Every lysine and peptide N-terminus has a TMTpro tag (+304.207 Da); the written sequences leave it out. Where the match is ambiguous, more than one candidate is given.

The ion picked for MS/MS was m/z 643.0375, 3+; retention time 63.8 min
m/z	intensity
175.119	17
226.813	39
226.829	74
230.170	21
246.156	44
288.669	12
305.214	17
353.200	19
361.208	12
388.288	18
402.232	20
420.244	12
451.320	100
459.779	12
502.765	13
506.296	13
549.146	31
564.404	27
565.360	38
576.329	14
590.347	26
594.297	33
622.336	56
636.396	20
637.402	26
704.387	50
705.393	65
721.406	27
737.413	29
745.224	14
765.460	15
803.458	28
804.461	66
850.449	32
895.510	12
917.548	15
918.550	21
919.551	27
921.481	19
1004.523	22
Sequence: TTDVEATVNQIK, 0.99
Mods: only the fixed ones | Chemical formula: C71[13C]14H145N17[15N]4O28 | Precursor mass error: -0.6 ppm | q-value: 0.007 | Order not shown by the fragments: T1-D3, T7-Q10
Identified fragments:
175.119	17	n/a
226.813	39	n/a
226.829	74	n/a
230.170	21	n/a
246.156	44	n/a
288.669	12	n/a
305.214	17	cleaved tag
353.200	19	n/a
361.208	12	n/a
388.288	18	n/a
402.232	20	n/a
420.244	12	n/a
451.320	100	y1
459.779	12	n/a
502.765	13	n/a
506.296	13	n/a
549.146	31	n/a
564.404	27	y2
565.360	38	n/a
576.329	14	n/a
590.347	26	n/a
594.297	33	n/a
622.336	56	b3
636.396	20	n/a
637.402	26	n/a
704.387	50	n/a
705.393	65	n/a
721.406	27	b4
737.413	29	n/a
745.224	14	n/a
765.460	15	n/a
803.458	28	n/a
804.461	66	n/a
850.449	32	b5
895.510	12	n/a
917.548	15	n/a
918.550	21	n/a
919.551	27	n/a
921.481	19	b6
1004.523	22	b7-H2O

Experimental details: The peptides result from digestion with trypsin. Spectrometer: Orbitrap Fusion Lumos.